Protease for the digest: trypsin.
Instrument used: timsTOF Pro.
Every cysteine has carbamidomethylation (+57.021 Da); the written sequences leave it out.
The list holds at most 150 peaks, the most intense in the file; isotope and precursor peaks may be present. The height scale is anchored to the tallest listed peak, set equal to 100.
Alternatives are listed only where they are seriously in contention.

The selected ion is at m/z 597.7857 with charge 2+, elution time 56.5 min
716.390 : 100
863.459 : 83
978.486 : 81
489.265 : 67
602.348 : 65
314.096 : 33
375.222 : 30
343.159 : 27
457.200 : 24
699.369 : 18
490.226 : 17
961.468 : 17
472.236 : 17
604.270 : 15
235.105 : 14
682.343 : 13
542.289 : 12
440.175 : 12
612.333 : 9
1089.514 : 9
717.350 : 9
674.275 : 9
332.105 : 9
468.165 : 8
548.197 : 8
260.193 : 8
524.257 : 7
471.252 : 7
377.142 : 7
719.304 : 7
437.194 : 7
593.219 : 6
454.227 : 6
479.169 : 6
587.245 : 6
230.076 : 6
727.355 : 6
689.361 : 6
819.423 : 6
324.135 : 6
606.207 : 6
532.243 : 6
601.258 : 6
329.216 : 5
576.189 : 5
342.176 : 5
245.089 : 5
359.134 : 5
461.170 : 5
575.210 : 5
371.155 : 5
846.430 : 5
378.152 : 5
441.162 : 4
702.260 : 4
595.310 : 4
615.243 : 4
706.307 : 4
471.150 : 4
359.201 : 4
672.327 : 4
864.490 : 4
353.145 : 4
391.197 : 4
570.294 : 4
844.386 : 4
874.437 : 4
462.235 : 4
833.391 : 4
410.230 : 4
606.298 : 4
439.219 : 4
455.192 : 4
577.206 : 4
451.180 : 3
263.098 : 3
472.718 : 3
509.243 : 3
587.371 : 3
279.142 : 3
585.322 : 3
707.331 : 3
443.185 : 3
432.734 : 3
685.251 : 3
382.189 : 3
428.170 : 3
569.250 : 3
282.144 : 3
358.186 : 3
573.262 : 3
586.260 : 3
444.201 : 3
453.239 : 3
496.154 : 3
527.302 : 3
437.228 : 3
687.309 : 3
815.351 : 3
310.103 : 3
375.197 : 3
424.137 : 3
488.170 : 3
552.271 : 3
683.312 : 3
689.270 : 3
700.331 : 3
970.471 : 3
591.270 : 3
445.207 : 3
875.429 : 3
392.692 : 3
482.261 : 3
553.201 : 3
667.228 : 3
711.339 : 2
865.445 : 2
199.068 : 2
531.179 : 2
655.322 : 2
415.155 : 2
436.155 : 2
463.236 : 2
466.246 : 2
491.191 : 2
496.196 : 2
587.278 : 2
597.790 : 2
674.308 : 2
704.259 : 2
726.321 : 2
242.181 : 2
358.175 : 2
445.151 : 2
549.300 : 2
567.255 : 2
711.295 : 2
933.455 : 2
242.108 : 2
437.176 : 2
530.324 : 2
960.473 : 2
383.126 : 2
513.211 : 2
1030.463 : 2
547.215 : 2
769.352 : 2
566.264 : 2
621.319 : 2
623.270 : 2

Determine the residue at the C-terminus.
K = lysine.

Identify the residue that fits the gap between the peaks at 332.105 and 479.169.
Gap: 147.064 | Match: phenylalanine (F) | Residue mass: 147.068

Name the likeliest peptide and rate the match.
DTDFNINDLK [0.99]

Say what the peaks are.
b2-H2O = 199.068, int. ND = 230.076, y2 = 260.193, b3-H2O = 314.096, b3 = 332.105, int. NIN = 342.176, int. IND = 343.159, y3 = 375.222, int. DFN = 377.142, a4 = 451.180, int. NIND = 457.200, b4-H2O = 461.170, y4-H2O = 471.252, y4-NH3 = 472.236, b4 = 479.169, y4 = 489.265, int. DFNI = 490.226, b5-H2O = 575.210, b5-NH3 = 576.189, y5-NH3 = 585.322, b5 = 593.219, y5 = 602.348, b6-NH3 = 689.270, y6-NH3 = 699.369, b6 = 706.307, y6 = 716.390, y7-NH3 = 846.430, y7 = 863.459, y8-H2O = 960.473, y8-NH3 = 961.468, y8 = 978.486

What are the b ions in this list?
b3, b4, b5 and b6.

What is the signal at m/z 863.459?
m/z: 863.459 | Ion: y7 | Description: the last 7 residues (FNINDLK), charge 1+